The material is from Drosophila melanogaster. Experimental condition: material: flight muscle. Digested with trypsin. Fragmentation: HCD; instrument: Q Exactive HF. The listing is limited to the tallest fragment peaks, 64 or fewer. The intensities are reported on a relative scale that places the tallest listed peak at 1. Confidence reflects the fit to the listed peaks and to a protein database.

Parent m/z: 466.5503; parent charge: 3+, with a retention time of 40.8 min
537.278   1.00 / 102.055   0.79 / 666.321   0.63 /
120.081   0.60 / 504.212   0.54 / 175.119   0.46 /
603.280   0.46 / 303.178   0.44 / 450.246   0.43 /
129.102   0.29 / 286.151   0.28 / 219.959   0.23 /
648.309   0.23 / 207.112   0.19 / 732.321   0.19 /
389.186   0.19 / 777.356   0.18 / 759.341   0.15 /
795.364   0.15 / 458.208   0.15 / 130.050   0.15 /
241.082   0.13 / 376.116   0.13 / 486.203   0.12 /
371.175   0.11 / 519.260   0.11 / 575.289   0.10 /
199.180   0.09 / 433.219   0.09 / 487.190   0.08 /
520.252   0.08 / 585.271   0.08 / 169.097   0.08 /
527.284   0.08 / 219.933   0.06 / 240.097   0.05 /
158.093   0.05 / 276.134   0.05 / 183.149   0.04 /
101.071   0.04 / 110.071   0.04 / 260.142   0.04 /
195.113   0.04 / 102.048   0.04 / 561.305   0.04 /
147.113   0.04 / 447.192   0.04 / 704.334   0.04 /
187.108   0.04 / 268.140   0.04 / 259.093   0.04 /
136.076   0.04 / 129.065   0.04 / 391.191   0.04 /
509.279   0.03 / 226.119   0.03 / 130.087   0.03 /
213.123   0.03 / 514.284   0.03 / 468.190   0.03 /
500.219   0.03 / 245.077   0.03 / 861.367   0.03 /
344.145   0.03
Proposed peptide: KMEDVEESFQR
Conf.: 99%
Not ruled out: n/a
Modifications: none; Chemical formula: C58H92N16O22S; Monoisotopic mass: 1396.6293 Da; Precursor mass error: -0.1 ppm; Matched intensity: 77%; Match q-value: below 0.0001; Order not fixed by the main ion series: K1-M2
Peak assignments: 101.071: Q immonium, 102.055: E immonium, 120.081: F immonium, 158.093: y1-17, 175.119: y1, 241.082: internal EE-18, 245.077: internal ED, 259.093: internal EE, 260.142: b2, 276.134: internal FQ, 286.151: y2-17, 303.178: y2, 344.145: internal EDV, 371.175: b3-18, 376.116: internal MED, 389.186: b3, 433.219: y3-17, 450.246: y3, 486.203: b4-18, 487.190: b4-17, 504.212: b4, 520.252: y4-17, 537.278: y4, 575.289: a5, 585.271: b5-18, 603.280: b5, 648.309: y5-18, 666.321: y5, 732.321: b6, 777.356: y6-18, 795.364: y6, 861.367: b7